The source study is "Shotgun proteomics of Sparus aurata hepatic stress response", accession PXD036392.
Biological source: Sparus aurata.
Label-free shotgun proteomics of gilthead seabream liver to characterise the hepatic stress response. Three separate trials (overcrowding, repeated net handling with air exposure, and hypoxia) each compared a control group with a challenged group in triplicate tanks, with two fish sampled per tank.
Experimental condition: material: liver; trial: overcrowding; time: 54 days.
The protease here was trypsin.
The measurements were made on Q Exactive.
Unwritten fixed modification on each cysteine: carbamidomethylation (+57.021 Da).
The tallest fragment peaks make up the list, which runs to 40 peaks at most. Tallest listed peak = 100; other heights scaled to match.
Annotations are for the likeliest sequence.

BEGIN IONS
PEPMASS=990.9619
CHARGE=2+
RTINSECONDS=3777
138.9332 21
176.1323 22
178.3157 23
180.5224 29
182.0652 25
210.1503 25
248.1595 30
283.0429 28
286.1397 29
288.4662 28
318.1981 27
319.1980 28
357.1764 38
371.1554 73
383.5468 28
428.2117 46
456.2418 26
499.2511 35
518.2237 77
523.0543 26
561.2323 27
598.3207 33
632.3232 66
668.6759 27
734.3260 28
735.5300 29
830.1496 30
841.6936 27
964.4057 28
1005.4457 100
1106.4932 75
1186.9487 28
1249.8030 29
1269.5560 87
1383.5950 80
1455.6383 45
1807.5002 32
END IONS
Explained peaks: {"y2 +TK": 248.1595, "y3 +A": 319.1980, "y6 +PDT": 632.3232, "y10": 1005.4457, "y11 +T": 1106.4932, "y12 +Y": 1269.5560, "y13 +N": 1383.5950, "b5": 456.2418, "b7 +AA": 598.3207, "int DLG": 286.1397, "int DLGA": 357.1764}
What it could be:
#1 VDLGAAANYTGDNSPDTATK | very likely
Modified residues: none
Molecular formula: C82H129N23O34
Calculated monoisotopic mass: 1979.9072 Da
Explained intensity: 41%
Neutral mass: 1979.909 Da
Order taken from the database: V1-A5, G11-S14, P15-T17, T19-K20